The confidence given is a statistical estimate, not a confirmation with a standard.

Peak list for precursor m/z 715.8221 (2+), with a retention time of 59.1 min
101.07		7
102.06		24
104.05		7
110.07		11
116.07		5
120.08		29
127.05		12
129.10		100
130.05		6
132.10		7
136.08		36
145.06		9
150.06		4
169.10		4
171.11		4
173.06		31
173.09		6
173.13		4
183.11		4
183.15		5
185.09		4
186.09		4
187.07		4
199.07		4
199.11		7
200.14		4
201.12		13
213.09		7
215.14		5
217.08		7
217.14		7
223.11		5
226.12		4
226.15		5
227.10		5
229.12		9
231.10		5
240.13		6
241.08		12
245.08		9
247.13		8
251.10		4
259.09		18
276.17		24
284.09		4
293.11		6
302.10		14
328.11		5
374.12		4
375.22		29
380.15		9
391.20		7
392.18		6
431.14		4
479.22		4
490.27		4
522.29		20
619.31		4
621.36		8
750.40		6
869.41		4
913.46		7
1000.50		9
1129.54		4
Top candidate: GDEESYEVFKDL (99%)
Modified residues: none | Monoisotopic mass: 1429.6249 Da | Explained intensity: 44% | Cleavages seen: 10 of 11 | Precursor neutral mass: 1429.630 Da
Interpreted peaks: [(102.06, "E immonium"), (120.08, "F immonium"), (132.10, "y1"), (136.08, "Y immonium"), (145.06, "a2"), (173.06, "b2"), (229.12, "y2-H2O"), (247.13, "y2"), (284.09, "b3-H2O"), (302.10, "b3"), (374.12, "internal DEE"), (375.22, "y3"), (380.15, "internal ESY"), (391.20, "internal FKD"), (392.18, "internal YEV"), (431.14, "b4"), (479.22, "internal SYEV"), (490.27, "internal VFKD"), (522.29, "y4"), (621.36, "y5"), (750.40, "y6"), (913.46, "y7"), (1000.50, "y8"), (1129.54, "y9")]

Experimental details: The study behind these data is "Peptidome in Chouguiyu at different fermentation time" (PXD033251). The sample analysed here came from Siniperca chuatsi. Experimental condition: material: fermented fish (Chouguiyu); treatment: spontaneous fermentation; time: 8 days fermentation; extract: peptide extract (0.01 M HCl, ethanol deproteinised). There was no protease digestion in this experiment. How were the spectra acquired? On Q Exactive HF, using HCD.